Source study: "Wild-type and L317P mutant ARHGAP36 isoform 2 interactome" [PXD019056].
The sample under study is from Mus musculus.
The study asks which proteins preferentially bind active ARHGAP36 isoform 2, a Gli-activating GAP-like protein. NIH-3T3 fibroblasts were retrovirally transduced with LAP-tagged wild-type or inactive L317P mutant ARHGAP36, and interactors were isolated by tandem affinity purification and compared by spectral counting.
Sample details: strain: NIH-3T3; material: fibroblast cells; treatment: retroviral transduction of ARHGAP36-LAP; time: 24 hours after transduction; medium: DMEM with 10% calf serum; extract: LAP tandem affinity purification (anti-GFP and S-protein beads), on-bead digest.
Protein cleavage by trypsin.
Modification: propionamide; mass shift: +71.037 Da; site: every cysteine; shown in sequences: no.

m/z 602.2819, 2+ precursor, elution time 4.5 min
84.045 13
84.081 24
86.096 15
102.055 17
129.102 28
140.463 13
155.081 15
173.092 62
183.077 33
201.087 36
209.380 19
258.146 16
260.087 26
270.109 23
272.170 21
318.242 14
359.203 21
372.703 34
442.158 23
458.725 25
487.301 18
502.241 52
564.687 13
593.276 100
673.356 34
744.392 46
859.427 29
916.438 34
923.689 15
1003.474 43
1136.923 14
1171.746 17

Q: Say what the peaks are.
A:
| m/z | ion |
|---|---|
| 272.170 | y2 +PR |
| 359.203 | y3 +S |
| 487.301 | y4 +K |
| 673.356 | y6 +GE |
| 744.392 | y7 +A |
| 372.703 | y7++ |
| 859.427 | y8 +D |
| 916.438 | y9 +G |
| 458.725 | y9++ |
| 1003.474 | y10 +S |
| 502.241 | y10++ |
| 201.087 | b2 +EA |
| 183.077 | b2-H2O |
| 270.109 | b3-H2O |
| 442.158 | b5-H2O |
| 102.055 | a1 |
| 173.092 | a2 |
| 593.276 | parent-H2O++ |
| 260.087 | int. SGD |
| 84.045 | imm E-H2O |
| 84.081 | imm K-NH3 |

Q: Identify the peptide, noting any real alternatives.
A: EASGDAGEKSPR (0.99)

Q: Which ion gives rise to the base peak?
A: The ion parent-H2O++ gives the peak at m/z 593.276; it corresponds to the whole peptide after loss of water.

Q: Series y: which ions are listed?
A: y2, y3, y4, y6, y7, y8, y9 and y10.

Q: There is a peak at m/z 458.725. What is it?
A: The ion at m/z 458.725 is y9++, corresponding to the last 9 residues (GDAGEKSPR), charge 2+.